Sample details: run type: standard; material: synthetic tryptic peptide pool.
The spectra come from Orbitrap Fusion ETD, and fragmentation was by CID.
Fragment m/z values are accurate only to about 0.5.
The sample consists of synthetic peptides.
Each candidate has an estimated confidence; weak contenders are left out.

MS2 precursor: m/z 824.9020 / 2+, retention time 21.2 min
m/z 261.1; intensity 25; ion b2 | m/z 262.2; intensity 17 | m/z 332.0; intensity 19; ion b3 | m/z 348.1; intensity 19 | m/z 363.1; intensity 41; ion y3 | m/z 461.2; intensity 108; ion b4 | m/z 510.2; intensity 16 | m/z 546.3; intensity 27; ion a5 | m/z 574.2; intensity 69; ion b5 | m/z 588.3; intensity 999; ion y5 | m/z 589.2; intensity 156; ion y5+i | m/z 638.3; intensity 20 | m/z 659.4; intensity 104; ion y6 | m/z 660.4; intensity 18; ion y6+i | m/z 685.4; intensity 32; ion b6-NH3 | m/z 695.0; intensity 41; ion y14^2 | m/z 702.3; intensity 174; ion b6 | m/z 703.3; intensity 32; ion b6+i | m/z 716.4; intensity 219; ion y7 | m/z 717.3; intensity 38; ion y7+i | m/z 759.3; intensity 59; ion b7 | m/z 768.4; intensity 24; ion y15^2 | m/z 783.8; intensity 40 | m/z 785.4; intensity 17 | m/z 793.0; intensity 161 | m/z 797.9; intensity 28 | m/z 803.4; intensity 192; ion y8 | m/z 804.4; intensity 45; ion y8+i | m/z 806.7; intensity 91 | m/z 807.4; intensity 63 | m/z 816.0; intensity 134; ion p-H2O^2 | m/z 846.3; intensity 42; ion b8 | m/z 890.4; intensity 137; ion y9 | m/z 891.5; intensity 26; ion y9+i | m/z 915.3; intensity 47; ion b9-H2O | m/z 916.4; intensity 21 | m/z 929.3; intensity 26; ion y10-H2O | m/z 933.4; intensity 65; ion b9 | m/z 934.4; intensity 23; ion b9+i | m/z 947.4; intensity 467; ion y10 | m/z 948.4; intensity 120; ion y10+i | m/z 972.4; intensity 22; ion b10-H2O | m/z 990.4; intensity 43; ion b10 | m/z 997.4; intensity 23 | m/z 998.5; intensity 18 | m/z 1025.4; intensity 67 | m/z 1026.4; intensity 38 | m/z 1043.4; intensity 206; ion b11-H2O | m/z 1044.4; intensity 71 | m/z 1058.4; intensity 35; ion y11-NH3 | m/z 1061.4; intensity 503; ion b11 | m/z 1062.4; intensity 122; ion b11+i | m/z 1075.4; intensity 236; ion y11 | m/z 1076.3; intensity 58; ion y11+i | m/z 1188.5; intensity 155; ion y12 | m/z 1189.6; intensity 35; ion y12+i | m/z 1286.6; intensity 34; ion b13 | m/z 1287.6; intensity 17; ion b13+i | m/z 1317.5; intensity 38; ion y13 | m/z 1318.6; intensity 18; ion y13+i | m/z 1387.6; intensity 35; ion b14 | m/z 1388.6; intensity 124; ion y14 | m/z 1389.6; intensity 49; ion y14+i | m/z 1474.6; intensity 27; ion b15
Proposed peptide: IM[+15.9949]AELQGSSGAPQTSR - high
PTMs: oxidation on M2 | Calculated mass: 1647.7886 Da | Error: +0.5 ppm | Backbone bonds with an ion: 14 of 15